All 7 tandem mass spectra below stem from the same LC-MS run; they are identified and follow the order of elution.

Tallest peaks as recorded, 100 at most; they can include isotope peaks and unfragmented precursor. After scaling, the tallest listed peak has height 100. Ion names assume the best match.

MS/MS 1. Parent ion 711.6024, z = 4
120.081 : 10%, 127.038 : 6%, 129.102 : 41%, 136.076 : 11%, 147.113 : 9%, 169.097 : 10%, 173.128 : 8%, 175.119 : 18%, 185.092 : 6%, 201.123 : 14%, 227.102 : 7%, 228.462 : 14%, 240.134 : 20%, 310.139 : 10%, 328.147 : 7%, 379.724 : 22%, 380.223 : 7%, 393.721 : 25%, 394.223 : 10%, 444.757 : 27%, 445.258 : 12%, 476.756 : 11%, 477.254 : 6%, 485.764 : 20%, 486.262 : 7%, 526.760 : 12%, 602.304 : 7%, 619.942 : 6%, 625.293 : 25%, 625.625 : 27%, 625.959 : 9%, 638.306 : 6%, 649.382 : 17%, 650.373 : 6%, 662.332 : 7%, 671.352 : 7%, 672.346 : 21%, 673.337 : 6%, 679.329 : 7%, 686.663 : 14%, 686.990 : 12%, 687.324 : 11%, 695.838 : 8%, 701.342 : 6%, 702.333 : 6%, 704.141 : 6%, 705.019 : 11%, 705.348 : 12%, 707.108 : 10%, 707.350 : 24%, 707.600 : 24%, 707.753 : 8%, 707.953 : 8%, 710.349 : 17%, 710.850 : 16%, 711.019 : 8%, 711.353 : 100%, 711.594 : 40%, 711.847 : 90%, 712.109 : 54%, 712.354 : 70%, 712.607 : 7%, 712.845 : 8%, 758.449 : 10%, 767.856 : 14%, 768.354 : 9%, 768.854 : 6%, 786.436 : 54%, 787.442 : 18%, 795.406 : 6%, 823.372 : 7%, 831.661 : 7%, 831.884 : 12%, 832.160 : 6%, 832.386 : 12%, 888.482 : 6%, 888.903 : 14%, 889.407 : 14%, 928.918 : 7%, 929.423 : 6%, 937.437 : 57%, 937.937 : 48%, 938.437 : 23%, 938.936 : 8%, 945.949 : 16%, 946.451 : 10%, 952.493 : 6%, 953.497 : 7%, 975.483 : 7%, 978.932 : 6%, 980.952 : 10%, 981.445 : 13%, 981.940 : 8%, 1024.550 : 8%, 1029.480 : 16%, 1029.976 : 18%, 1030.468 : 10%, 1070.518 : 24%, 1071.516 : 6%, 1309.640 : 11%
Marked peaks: imm Y 136.076; internal SI-CO 173.128; y1 175.119; internal PS 185.092; internal SI 201.123; b6(2+) 393.721; b6(2+) isotope 394.223; y7(2+) 444.757; y7(2+) isotope 445.258; b8-H2O(2+) 476.756; b8-H2O(2+) isotope 477.254; b8(2+) 485.764; b8(2+) isotope 486.262; y10(2+) 602.304; y16(3+) 625.293; y16(3+) isotope 625.625; y16(3+) 2nd isotope 625.959; y22(4+) 638.306; b5 649.382; y5-NH3 671.352; y18(3+) 686.663; y12-H2O(2+) 701.342; precursor-H2O(4+) 707.108; precursor-NH3(4+) 707.350; precursor-NH3(4+) isotope 707.600; y13(2+) 767.856; y13(2+) isotope 768.354; y13(2+) 2nd isotope 768.854; b6 786.436; b6 isotope 787.442; y14-NH3(2+) 823.372; y14(2+) 831.884; y14(2+) isotope 832.386; y15(2+) 888.903; y15(2+) isotope 889.407; y16-NH3(2+) 928.918; y16-NH3(2+) isotope 929.423; y16(2+) 937.437; y16(2+) isotope 937.937; y16(2+) 2nd isotope 938.437; y16(2+) 3rd isotope 938.936; b8-NH3 953.497; y17(2+) 980.952; y17(2+) isotope 981.445; y17(2+) 2nd isotope 981.940; y18(2+) 1029.480; y18(2+) isotope 1029.976
Rank 1: HRELLHPSPNQDSEEADSIPRPYR (high)
Protein: Zinc finger protein 646 (ZNF646, O15015); Protein's organism: Homo sapiens; Neutral mass: 2842.380 Da

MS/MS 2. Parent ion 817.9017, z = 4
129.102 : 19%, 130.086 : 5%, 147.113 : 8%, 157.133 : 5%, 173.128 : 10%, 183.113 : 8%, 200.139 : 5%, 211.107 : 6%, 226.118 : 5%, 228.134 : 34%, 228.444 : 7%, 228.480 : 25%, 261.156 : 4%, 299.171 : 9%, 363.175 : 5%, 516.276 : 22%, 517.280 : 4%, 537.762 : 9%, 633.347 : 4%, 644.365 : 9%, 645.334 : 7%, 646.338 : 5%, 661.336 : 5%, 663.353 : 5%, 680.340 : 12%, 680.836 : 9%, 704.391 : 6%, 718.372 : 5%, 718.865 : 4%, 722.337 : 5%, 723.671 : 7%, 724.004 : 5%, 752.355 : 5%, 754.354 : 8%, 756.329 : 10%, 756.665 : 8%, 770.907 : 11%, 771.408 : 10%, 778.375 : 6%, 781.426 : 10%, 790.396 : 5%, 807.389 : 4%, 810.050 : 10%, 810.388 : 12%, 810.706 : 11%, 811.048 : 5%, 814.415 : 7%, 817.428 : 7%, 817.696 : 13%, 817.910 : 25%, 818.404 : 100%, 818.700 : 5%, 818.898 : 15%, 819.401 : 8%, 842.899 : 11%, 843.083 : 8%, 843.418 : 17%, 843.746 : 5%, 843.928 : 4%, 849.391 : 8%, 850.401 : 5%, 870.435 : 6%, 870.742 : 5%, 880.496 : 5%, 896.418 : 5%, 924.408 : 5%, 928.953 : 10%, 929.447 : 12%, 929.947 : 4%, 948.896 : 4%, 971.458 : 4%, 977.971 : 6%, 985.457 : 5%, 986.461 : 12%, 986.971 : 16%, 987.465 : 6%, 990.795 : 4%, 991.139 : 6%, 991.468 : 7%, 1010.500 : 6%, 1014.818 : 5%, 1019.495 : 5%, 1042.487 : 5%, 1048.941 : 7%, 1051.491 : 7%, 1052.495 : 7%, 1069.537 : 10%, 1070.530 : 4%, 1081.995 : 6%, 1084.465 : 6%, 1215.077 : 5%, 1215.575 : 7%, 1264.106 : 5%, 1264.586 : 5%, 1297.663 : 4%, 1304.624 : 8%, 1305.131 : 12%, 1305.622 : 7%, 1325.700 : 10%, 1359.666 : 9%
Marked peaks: y1-H2O 129.102; y1-NH3 130.086; y1 147.113; a2 200.139; b2-NH3 211.107; b2 228.134; y2 261.156; b3 299.171; internal PQH 363.175; y5 516.276; y5 isotope 517.280; a6 633.347; y6 644.365; b6 661.336; y13(2+) 663.353; y14-H2O(2+) 718.372; y15(2+) 770.907; y15(2+) isotope 771.408; y7 781.426; y16(2+) 814.415; y8 880.496; y19(2+) 928.953; y19(2+) isotope 929.447; y19(2+) 2nd isotope 929.947; y20-NH3(2+) 977.971; y20(2+) 986.461; y20(2+) isotope 986.971; y20(2+) 2nd isotope 987.465; y29(3+) 990.795; y21-NH3(2+) 1042.487; y31(3+) 1052.495; b10 1069.537; b12 1297.663; y26(2+) 1304.624; y26(2+) isotope 1305.131; y26(2+) 2nd isotope 1305.622; y13 1325.700
Rank 1: LNAPQHPPVDVEDGDGSSQSSSALVHKPSANK (very high)
Protein: Junctophilin-1 (JPH1, Q9HDC5); Protein's organism: Homo sapiens; Neutral mass: 3267.578 Da

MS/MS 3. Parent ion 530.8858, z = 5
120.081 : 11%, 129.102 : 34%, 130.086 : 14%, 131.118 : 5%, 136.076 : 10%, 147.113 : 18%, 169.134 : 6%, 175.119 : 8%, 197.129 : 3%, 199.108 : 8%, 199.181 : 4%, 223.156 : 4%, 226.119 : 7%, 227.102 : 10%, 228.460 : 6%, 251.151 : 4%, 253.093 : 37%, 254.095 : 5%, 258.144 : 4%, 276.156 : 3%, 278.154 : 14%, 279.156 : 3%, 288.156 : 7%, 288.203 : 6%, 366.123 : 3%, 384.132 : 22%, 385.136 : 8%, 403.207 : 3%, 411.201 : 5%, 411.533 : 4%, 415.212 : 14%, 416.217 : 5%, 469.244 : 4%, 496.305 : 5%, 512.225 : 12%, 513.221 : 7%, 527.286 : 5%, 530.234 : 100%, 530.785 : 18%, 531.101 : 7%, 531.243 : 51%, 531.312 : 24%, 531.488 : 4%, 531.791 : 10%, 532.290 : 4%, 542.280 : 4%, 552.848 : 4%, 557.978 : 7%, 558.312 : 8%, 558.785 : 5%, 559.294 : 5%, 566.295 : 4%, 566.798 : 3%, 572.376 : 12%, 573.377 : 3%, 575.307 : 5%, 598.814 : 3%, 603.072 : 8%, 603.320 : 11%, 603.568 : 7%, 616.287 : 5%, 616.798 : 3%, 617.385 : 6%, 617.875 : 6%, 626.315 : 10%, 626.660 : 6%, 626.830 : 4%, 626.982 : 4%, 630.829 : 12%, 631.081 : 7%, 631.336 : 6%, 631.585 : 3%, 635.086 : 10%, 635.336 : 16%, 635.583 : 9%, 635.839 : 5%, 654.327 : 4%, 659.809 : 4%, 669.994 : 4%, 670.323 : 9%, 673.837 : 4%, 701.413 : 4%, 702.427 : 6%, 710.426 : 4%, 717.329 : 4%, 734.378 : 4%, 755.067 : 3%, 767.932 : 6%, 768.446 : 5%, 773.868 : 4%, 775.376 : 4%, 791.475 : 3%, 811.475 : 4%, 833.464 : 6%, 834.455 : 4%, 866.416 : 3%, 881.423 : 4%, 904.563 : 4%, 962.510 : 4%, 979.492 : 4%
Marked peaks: y1-H2O 129.102; y1-NH3 130.086; y1 147.113; y2-H2O 258.144; y2 276.156; b10(3+) 411.201; b10(3+) isotope 411.533; y8(2+) 496.305; b4 527.286; y9(2+) 552.848; y14(3+) 557.978; y14(3+) isotope 558.312; b9(2+) 558.785; b10(2+) 616.287; b11(2+) 659.809; y12-H2O(2+) 701.413; y12(2+) 710.426; y13(2+) 767.932; b13(2+) 773.868; b6-H2O 775.376; b8 979.492
Rank 1: LQEREHSVHDSVELHLRVPLEK (very high)
Protein: Sentrin-specific protease 1 (SENP1, Q9P0U3); Protein's organism: Homo sapiens; Neutral mass: 2649.393 Da

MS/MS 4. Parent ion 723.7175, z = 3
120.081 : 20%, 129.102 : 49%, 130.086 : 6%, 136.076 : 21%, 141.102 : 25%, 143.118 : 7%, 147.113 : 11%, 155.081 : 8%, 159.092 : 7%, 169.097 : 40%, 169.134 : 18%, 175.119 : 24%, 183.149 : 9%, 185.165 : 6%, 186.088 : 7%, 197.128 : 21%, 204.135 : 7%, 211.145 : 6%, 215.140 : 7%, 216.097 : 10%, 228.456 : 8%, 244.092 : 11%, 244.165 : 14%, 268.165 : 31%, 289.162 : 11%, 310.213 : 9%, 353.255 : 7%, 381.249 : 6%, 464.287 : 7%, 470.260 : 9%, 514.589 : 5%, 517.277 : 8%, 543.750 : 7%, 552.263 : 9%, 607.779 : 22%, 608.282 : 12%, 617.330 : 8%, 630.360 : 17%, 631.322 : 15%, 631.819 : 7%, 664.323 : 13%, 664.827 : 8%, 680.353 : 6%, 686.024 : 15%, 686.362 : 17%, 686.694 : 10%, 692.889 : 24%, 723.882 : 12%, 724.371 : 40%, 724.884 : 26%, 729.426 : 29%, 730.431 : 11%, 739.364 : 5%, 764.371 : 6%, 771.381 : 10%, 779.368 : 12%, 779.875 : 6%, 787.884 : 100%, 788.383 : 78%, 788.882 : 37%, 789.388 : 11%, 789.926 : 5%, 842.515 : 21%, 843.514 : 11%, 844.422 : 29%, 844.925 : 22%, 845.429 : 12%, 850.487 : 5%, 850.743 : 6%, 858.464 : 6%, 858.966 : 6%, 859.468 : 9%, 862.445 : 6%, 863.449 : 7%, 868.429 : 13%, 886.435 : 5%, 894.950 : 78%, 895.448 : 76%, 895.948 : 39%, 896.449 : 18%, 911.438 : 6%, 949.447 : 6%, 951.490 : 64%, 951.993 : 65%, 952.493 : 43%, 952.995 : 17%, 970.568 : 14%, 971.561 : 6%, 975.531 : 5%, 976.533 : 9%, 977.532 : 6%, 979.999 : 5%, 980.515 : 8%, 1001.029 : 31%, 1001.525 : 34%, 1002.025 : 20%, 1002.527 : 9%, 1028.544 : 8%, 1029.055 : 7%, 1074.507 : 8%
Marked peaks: a2 141.102; b2 169.097; y1 175.119; b3 268.165; internal PVI 310.213; a4 353.255; b4 381.249; b5-H2O 464.287; y11(2+) 631.322; y11(2+) isotope 631.819; y13(2+) 739.364; y14-NH3(2+) 779.368; y14-NH3(2+) isotope 779.875; y14(2+) 787.884; y14(2+) isotope 788.383; y14(2+) 2nd isotope 788.882; y14(2+) 3rd isotope 789.388; y15(2+) 844.422; y15(2+) isotope 844.925; y15(2+) 2nd isotope 845.429; y16-NH3(2+) 886.435; y16(2+) 894.950; y16(2+) isotope 895.448; y16(2+) 2nd isotope 895.948; y16(2+) 3rd isotope 896.449; y17(2+) 951.490; y17(2+) isotope 951.993; y17(2+) 2nd isotope 952.493; y17(2+) 3rd isotope 952.995; y18(2+) 1001.029; y18(2+) isotope 1001.525; y18(2+) 2nd isotope 1002.025; y18(2+) 3rd isotope 1002.527
Rank 1: APVITLPSEAREQMATLGER (high)
Protein: Zinc finger protein 64 (ZFP64, Q9NTW7); Protein's organism: Homo sapiens; Neutral mass: 2168.131 Da

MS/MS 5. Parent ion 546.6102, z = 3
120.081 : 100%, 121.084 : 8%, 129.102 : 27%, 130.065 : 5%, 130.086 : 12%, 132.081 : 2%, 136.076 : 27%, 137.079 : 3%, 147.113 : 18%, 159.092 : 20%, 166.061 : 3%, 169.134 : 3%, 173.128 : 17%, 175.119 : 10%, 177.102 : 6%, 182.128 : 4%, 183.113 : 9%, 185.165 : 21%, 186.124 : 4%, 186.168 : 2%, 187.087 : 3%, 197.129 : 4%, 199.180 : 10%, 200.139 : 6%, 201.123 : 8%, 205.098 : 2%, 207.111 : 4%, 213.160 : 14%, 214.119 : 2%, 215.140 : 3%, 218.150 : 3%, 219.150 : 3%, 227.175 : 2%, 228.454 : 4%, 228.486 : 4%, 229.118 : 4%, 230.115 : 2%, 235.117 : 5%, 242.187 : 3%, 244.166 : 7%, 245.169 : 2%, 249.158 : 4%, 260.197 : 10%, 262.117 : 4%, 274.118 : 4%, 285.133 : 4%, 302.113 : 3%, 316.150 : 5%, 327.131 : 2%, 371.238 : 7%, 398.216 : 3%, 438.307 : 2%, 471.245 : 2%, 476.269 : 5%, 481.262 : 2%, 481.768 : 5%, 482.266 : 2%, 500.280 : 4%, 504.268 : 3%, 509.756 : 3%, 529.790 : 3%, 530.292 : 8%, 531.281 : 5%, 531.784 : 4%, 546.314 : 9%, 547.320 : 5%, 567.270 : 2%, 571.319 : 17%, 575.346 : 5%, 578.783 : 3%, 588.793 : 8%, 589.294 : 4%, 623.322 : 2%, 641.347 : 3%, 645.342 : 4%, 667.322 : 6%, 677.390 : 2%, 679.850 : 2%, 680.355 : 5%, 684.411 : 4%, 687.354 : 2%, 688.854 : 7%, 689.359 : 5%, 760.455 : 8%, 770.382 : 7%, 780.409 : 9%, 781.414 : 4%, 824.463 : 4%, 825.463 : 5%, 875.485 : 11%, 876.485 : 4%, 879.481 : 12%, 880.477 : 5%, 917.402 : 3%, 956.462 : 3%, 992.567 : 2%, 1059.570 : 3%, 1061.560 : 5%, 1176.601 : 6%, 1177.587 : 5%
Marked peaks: imm F 120.081; imm F isotope 121.084; y1-H2O 129.102; y1-NH3 130.086; y1 147.113; imm W 159.092; y2-H2O 242.187; y2 260.197; b3 262.117; internal SLD 316.150; y4 476.269; y9(2+) 531.281; y9(2+) isotope 531.784; y5 575.346; y10(2+) 588.793; y10(2+) isotope 589.294; y11(2+) 645.342; y12-H2O(2+) 679.850; y12-NH3(2+) 680.355; y12(2+) 688.854; y12(2+) isotope 689.359; y7 760.455; y8 875.485; y8 isotope 876.485; y9 1061.560; y10 1176.601
Rank 1: GGFSLDWDGKVSEIK (very high)
Protein: FAD-dependent oxidoreductase domain-containing protein 1 (FOXRED1, Q96CU9); Protein's organism: Homo sapiens; Neutral mass: 1636.809 Da
Looks chimeric with: FHLATAEWIAEPVR (3+), giving y1 175.119; b2 285.133; y3 371.238; b3 398.216; y4 500.280; y5 571.319; b7 770.382; b8 956.462

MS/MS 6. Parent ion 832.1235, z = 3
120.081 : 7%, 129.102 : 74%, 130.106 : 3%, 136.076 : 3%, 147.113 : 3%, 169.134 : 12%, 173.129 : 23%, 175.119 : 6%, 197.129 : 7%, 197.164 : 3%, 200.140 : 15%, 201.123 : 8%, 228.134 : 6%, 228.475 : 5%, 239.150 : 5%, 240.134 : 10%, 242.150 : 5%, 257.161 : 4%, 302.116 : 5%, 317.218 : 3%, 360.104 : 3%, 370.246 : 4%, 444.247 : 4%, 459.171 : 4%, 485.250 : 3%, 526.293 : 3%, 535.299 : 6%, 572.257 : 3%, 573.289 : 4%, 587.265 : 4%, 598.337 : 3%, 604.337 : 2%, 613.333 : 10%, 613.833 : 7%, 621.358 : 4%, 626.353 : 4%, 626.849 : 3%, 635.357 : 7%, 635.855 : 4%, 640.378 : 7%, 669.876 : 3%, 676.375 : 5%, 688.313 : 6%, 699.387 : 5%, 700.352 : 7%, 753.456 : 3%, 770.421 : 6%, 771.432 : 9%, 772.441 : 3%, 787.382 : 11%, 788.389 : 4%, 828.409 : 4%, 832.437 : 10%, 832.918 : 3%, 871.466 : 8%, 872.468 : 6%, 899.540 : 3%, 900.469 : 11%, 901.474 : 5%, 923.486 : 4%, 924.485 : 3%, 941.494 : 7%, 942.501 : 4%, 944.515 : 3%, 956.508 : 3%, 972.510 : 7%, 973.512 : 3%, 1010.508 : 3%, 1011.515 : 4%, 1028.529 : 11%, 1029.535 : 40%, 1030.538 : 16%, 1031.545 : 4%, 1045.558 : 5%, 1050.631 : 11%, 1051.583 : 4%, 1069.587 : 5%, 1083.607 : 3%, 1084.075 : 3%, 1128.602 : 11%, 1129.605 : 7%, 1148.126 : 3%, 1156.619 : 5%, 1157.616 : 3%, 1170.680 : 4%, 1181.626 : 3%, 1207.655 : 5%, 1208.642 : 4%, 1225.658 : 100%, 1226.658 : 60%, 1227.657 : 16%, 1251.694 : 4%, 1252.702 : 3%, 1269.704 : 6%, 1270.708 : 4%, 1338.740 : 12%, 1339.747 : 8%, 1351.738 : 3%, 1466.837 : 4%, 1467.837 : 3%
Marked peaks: imm F 120.081; imm Y 136.076; internal PV-CO 169.134; a2 173.129; y1 175.119; internal PV 197.129; b2 201.123; internal LQ 242.150; internal QK 257.161; internal DED 360.104; internal LQK 370.246; b4 444.247; internal DEDV 459.171; y3 485.250; b5 573.289; y4 598.337; y11(2+) 613.333; y11(2+) isotope 613.833; b11-H2O(2+) 626.353; b11-H2O(2+) isotope 626.849; b11(2+) 635.357; b11(2+) isotope 635.855; y12(2+) 669.876; b6 688.313; y5 699.387; y6 770.421; b7 787.382; b7 isotope 788.389; y7 871.466; a8 872.468; b8 900.469; b8 isotope 901.474; y8 972.510; y8 isotope 973.512; b9-H2O 1010.508; b9 1028.529; y9 1029.535; y9 isotope 1030.538; y9 2nd isotope 1031.545; y10 1128.602; y10 isotope 1129.605; b10 1156.619; b10 isotope 1157.616; y11-H2O 1207.655; y11-NH3 1208.642; y11 1225.658; y11 isotope 1226.658; y11 2nd isotope 1227.657; b11-H2O 1251.694; b11-H2O isotope 1252.702; b11 1269.704; b11 isotope 1270.708; y12 1338.740; y12 isotope 1339.747; y13 1466.837; y13 isotope 1467.837
Rank 1: SLKDEDVLQKLPVGTTATLYFR (very high)
Protein: Very-long-chain enoyl-CoA reductase (TECR, Q9NZ01); Protein's organism: Homo sapiens; Neutral mass: 2493.349 Da

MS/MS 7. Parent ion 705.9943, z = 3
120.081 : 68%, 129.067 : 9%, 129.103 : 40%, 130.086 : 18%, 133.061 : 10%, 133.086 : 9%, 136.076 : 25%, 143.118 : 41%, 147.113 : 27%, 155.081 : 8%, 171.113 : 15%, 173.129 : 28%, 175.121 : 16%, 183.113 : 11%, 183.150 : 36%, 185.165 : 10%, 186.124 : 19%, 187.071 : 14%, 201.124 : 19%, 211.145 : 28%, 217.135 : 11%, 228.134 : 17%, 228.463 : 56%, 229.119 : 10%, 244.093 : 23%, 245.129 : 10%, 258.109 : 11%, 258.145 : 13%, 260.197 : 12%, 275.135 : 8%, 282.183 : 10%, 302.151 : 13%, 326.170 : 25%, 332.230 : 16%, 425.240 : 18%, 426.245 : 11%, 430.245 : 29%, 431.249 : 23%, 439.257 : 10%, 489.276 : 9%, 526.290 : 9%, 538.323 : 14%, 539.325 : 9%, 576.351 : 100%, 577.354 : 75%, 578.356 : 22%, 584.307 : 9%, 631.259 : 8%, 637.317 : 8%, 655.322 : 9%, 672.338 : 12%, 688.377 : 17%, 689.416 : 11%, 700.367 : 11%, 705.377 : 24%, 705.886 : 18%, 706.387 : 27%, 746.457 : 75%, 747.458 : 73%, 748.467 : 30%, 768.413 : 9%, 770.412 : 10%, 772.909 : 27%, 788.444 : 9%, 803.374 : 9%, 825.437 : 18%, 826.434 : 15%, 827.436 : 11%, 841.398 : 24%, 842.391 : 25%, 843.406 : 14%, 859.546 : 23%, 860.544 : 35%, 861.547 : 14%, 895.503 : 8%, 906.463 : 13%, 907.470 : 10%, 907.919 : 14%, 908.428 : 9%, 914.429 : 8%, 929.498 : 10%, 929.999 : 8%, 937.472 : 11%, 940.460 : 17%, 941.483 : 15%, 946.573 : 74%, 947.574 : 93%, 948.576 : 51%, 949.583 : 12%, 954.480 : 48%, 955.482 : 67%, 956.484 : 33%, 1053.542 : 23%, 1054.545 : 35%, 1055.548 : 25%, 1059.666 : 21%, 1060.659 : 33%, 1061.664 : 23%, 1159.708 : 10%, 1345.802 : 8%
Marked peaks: imm F 120.081; y1-H2O 129.103; y1-NH3 130.086; a2 143.118; y1 147.113; b2 171.113; y2 260.197; b3 302.151; y6 770.412; y15(2+) 907.919; y15(2+) isotope 908.428
Rank 1: GLMSFVEDHSNEFFTDLK (high)
Protein: Single-strand DNA endonuclease ASTE1 (ASTE1, Q2TB18); Protein's organism: Homo sapiens; Neutral mass: 2114.961 Da

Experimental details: The origin of the sample is Homo sapiens. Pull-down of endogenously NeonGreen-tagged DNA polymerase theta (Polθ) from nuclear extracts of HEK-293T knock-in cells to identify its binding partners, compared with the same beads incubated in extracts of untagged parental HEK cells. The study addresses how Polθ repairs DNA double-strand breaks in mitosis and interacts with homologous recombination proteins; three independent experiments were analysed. Nuclear extracts (5 mg) immunoprecipitated with mNeonGreen-Trap magnetic agarose beads, on-bead trypsin/LysC digestion, C18 StageTip desalting; label-free nanoLC-MS/MS on Orbitrap Exploris 480. The protein sample was treated with trypsin for digestion. Spectra were acquired by HCD fragmentation; the instrument was Orbitrap Exploris 480.